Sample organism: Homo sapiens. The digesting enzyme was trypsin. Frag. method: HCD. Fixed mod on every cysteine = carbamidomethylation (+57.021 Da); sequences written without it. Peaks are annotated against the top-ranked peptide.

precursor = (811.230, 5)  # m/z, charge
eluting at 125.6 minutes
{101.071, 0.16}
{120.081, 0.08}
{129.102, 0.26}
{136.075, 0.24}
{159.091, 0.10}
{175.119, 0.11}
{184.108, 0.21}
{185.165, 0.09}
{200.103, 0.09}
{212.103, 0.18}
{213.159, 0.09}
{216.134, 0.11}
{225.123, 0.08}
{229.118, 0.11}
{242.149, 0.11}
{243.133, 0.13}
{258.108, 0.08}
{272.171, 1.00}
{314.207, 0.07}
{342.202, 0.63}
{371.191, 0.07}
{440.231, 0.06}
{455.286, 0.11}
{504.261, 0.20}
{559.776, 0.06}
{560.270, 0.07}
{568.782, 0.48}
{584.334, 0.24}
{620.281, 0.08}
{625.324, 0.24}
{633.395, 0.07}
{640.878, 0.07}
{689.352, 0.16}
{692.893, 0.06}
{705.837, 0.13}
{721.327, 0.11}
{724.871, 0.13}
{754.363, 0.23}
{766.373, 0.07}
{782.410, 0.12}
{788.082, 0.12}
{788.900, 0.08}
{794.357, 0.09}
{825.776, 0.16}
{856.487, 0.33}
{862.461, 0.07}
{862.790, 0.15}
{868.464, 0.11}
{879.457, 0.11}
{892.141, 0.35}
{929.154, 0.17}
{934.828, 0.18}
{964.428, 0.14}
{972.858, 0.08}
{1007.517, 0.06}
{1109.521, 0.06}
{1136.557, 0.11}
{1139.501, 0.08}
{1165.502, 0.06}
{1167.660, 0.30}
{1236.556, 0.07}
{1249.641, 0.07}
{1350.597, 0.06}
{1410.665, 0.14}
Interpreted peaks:
ion	m/z
y1 +R	175.119
y8	856.487
y13²⁺	692.893
y21³⁺	788.082
y22³⁺ +I	825.776
y23³⁺ +Q	868.464
y24³⁺ +A	892.141
y25³⁺ +Q	934.828
b6	766.373
b7 +I	879.457
b7²⁺	440.231
b8 +Q	1007.517
b8²⁺	504.261
b9 +E	1136.557
b9²⁺	568.782
b10 +L	1249.641
b10²⁺	625.324
b11²⁺ +Q	689.352
b12²⁺ +A	724.871
b13²⁺ +Q	788.900
y16-NH3²⁺	862.461
b9-H2O²⁺	559.776
b9-NH3²⁺	560.270
internal EIQ	371.191
imm. Q	101.071
Putative peptide: KLHEEEIQELQAQIQEQHVQIDVDVSKPDLTAALR with an M+1 precursor
Est. probability: 90%
Close rivals: -
Modified residues: none
Molecular formula: C175H288N50O60
Theoretical neutral mass: 4050.1022 Da
Cleavages seen: 12 of 34
Protein: Vimentin (VIM, P08670)
Position in protein: 236-270
Organism: Homo sapiens
Neutral mass: 4051.114 Da (M+1 peak)
Order taken from the database: K1-E6, Q15-D22, V23-K27, P28-L34